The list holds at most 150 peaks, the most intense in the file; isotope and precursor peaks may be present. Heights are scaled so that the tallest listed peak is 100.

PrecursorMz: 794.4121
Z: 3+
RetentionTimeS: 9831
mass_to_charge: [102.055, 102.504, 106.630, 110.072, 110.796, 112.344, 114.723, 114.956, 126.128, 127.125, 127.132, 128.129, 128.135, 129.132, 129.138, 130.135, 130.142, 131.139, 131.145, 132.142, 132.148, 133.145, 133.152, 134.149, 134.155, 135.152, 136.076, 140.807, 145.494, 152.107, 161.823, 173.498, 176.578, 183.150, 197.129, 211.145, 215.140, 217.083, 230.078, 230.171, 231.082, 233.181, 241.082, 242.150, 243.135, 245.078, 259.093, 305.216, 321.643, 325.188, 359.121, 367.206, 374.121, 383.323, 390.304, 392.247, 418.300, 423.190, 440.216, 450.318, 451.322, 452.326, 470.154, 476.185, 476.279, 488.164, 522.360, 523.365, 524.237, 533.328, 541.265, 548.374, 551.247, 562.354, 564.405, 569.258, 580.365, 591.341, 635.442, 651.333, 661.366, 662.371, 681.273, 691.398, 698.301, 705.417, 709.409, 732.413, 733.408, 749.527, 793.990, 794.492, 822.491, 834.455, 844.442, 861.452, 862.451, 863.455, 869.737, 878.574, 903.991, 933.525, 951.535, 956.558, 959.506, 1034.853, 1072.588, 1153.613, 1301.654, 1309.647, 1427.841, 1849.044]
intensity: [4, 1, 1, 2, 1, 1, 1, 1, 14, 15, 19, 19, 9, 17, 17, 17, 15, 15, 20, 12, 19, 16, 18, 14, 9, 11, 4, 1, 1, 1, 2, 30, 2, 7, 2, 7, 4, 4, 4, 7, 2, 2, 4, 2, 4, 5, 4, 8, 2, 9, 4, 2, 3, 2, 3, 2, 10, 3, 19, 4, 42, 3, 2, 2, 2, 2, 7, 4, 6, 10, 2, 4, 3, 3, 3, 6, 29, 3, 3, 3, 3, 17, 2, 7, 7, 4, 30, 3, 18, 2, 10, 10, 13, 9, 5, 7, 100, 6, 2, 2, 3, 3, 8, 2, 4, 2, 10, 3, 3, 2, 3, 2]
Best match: [TMTpro]-IDEAEPLNDEELEEK[TMTpro]
Probability: 99%
Modified residues: a TMTpro tag on the N-terminus and a TMTpro tag on K15 | Monoisotopic mass: 2380.2143 Da | Cleavages seen: 13 of 14 | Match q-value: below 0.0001 | Protein: SWI/SNF-related matrix-associated actin-dependent regulator of chromatin subfamily A member 5 (Smarca5, Q91ZW3) | Protein positions: 819-833 | Neutral mass: 2380.214 Da | Order taken from the database: N8-D9
Labelled peaks: [(102.055, "E immonium"), (126.128, "tag reporter"), (127.125, "tag reporter"), (127.132, "tag reporter"), (128.129, "tag reporter"), (128.135, "tag reporter"), (129.132, "tag reporter"), (129.138, "tag reporter"), (130.135, "tag reporter"), (130.142, "tag reporter"), (131.139, "tag reporter"), (131.145, "tag reporter"), (132.142, "tag reporter"), (132.148, "tag reporter"), (133.145, "tag reporter"), (133.152, "tag reporter"), (134.149, "tag reporter"), (134.155, "tag reporter"), (135.152, "tag reporter"), (183.150, "int(PL-CO)"), (211.145, "int(PL)"), (215.140, "int(EL-CO)"), (217.083, "int(DE-CO)"), (230.078, "int(ND)"), (241.082, "int(EE-H2O)"), (243.135, "int(EL)"), (245.078, "int(DE)"), (259.093, "int(EE)"), (305.216, "cleaved tag"), (325.188, "int(PLN)"), (359.121, "int(NDE)"), (374.121, "int(DEE)"), (390.304, "a1"), (418.300, "b1"), (440.216, "int(PLND)"), (451.322, "y1"), (452.326, "y1 iso1"), (488.164, "int(NDEE)"), (533.328, "b2"), (562.354, "y2-H2O"), (569.258, "int(PLNDE)"), (580.365, "y2"), (662.371, "b3"), (691.398, "y3-H2O"), (698.301, "int(PLNDEE)"), (705.417, "a4"), (709.409, "y3"), (733.408, "b4"), (822.491, "y4"), (834.455, "a5"), (844.442, "b5-H2O"), (862.451, "b5"), (863.455, "b5 iso1"), (933.525, "y5-H2O"), (951.535, "y5"), (959.506, "b6"), (1072.588, "b7"), (1301.654, "b9"), (1309.647, "y8")]

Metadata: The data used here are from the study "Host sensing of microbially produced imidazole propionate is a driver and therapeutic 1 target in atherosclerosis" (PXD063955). The sample was prepared from Mus musculus. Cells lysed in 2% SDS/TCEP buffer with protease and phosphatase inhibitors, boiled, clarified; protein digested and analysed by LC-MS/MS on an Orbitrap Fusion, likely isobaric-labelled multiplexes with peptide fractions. The proteins were cleaved with trypsin. Recorded with HCD fragmentation (instrument: Orbitrap Fusion).